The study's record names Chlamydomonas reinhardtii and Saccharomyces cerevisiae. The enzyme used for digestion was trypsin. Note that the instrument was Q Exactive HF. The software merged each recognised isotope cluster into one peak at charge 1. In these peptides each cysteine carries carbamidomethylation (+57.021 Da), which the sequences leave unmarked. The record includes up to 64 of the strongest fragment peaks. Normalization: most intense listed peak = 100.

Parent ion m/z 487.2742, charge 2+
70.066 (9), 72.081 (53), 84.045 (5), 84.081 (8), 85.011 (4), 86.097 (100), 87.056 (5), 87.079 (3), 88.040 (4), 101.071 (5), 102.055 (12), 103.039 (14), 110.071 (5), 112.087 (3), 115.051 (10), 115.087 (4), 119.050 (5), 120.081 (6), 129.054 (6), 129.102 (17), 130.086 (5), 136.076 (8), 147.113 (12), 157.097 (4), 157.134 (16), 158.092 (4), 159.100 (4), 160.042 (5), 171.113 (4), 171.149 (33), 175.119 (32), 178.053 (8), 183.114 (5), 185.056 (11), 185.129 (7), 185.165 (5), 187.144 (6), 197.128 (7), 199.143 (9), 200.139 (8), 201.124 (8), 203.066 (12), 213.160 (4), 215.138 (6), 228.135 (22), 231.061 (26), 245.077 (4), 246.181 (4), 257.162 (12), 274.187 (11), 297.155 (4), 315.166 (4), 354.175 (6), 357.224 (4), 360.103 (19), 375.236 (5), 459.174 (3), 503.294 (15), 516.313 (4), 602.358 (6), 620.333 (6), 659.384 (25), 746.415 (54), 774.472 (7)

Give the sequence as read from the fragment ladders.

The precursor has m/z 487.2742 and charge 2+, which gives a neutral mass of 972.534 Da.

y ladder, starting at 19.018 for water plus a proton, read from the C-terminus:
y1 175.119: +156.101 = R
y2 274.187: +99.068 = V
y3 375.236: +101.049 = T
y4 503.294: +128.058 = Q
y5 602.358: +99.064 = V
y6 659.384: +57.026 = G
y7 746.415: +87.031 = S
Final y -> MH+: 227.13 = tentatively A + R, or L/I + N, or Q + V, order unknown

Beginning at a proton (1.007), read the b ions from the N-terminus:
b ion 115.051: +114.044 = a mass that would fit N, or G + G
b ion 228.135: +113.084 = L/I
b ion 315.166: +87.031 = S

These singly charged ions give only part of the sequence: (114.044 Da)LSGVQTVR. I and L are not distinguished.

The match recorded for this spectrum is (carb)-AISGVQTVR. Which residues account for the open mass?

(carb)-A weighs 114.043, for the gap of 114.044.
Peptide mass: 972.535 Da (calculated).

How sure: 0.85
Peaks accounted for: {"86.097": "immonium L/I", "746.415": "y7", "72.081": "immonium V", "175.119": "y1", "659.384": "y6", "228.135": "b2", "129.102": "internal GV-CO", "503.294": "y4", "257.162": "y2-NH3", "274.187": "y2", "115.051": "b1", "201.124": "internal IS", "200.139": "a2", "602.358": "y5", "354.175": "b4-H2O", "84.045": "immonium Q-NH3", "87.056": "a1", "375.236": "y3", "101.071": "immonium Q", "183.114": "internal IS-H2O", "315.166": "b3", "158.092": "y1-NH3", "357.224": "y3-H2O", "297.155": "b3-H2O", "157.097": "internal GV", "112.087": "immonium R-NH3"}